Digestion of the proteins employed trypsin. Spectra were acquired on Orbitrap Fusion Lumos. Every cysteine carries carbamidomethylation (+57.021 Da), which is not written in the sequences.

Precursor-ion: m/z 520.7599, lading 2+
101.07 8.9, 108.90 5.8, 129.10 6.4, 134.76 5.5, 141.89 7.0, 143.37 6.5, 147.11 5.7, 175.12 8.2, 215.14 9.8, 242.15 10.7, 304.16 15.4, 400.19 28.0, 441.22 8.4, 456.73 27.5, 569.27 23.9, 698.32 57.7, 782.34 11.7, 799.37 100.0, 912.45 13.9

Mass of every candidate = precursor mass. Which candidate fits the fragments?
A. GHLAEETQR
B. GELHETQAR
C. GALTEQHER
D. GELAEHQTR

Option: C; peptide: GALTEQHER.

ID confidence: 0.99
Fragment assignments:
y6 799.37
y5 698.32
y6^2 400.19
y7^2 456.73
y4 569.27
y2 304.16
y7 912.45
y6-17 782.34
b3 242.15
int(LT) 215.14
a2 101.07
y3 441.22
y1 175.12